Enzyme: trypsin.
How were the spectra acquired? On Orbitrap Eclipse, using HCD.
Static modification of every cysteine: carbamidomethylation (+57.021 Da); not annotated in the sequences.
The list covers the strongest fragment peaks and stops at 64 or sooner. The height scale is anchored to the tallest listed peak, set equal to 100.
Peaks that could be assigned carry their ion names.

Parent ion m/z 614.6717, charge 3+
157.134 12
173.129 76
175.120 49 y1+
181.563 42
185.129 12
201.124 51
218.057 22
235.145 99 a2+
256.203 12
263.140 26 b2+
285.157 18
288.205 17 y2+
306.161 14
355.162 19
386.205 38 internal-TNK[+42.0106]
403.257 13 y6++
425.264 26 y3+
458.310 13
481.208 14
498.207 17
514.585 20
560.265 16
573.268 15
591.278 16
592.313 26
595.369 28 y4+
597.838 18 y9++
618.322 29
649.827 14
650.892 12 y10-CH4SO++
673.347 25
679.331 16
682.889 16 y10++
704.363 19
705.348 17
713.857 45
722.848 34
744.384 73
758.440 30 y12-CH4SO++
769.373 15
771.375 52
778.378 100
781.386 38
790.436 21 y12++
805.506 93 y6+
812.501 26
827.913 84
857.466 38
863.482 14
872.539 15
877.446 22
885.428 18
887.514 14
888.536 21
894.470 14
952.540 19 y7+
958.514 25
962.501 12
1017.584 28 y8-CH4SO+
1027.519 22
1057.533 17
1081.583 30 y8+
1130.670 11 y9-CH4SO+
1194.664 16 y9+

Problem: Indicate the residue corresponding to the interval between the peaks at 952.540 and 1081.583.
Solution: The gap is 129.043, which matches glutamate (E), residue mass 129.043.

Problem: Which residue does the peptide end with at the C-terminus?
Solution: Arginine, R.

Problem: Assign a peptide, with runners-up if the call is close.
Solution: YVTNK[+42.0106]LEM[+15.9949]PLK[+42.0106]HIR (0.90)